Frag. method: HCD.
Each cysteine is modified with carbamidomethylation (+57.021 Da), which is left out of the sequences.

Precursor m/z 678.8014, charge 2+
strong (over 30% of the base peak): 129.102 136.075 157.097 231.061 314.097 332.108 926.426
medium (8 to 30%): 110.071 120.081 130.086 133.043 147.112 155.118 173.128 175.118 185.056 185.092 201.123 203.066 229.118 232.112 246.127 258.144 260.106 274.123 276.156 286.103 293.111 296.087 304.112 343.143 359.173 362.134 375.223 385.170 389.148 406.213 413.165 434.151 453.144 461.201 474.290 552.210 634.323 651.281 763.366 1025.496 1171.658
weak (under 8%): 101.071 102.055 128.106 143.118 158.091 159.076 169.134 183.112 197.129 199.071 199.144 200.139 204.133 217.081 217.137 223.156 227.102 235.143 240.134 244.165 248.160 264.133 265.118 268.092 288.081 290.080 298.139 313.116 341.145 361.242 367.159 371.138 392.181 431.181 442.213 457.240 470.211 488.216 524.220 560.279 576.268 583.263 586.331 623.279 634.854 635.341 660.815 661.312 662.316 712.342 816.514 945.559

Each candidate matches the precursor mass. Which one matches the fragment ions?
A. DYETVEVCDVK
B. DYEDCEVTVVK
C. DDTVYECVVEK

Result: C, DDTVYECVVEK. Counting the matched b and y ions gives 1 for A, 1 for B and 11 for C.

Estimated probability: 0.99
Matched peaks: b3-18 at 314.097; y7 at 926.426; b2 at 231.061; b3 at 332.108; y1-18 at 129.102; immonium Y at 136.075; TV-28 internal at 173.128; y3 at 375.223; YEC internal at 453.144; y6 at 763.366; a2 at 203.066; y1 at 147.112; y5 at 634.323; y2-18 at 258.144; VYEC internal at 552.210; y1-17 at 130.086; b4-18 at 413.165; immonium C(cam) at 133.043; TV internal at 201.123; CV internal at 260.106; YE internal at 293.111; a3 at 304.112; y2 at 276.156; CV-28 internal at 232.112; ECV internal at 389.148; y8 at 1025.496; y4 at 474.290; CVV internal at 359.173; VE internal at 229.118; ECV-18 internal at 371.138; TV-18 internal at 183.112; EC internal at 290.080; ECVV internal at 488.216; YE-28 internal at 265.118; DT-18 internal at 199.071; immonium E at 102.055; DT internal at 217.081; VYE internal at 392.181; VV internal at 199.144; b4 at 431.181